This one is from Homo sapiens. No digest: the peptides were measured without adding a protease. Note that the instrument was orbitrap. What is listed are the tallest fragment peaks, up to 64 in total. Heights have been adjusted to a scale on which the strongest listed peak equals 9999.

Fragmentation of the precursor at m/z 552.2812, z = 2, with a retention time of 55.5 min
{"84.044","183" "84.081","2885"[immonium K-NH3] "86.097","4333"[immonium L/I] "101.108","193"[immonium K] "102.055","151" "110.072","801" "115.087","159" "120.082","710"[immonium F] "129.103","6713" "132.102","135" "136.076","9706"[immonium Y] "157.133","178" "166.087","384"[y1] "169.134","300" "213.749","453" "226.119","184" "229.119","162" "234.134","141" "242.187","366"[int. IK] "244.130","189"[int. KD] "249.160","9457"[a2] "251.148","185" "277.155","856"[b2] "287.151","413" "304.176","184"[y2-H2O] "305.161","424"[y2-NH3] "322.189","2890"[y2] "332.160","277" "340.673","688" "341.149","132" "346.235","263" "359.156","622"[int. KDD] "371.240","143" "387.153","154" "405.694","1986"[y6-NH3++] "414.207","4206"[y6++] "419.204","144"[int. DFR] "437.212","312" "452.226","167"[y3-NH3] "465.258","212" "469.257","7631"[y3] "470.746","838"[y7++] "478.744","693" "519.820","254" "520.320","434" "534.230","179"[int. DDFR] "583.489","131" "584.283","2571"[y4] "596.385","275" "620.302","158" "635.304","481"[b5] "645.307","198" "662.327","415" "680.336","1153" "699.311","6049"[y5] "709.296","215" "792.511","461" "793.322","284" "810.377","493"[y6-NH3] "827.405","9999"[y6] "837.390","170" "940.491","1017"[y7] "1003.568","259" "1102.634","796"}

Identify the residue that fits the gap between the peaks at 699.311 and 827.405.
The spacing comes out at 128.094. That corresponds to lysine (K), residue mass 128.095.

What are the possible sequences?
YIKDDFRF (near certain)

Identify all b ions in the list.
b2 and b5.

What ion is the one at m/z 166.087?
m/z 166.087 corresponds to y1, i.e. the last residue (F), charge 1+.

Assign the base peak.
m/z 827.405 is labelled y6, which refers to the last 6 residues (KDDFRF), charge 1+.

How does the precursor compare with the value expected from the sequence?
Expected m/z 552.2796; deviation +2.8 ppm.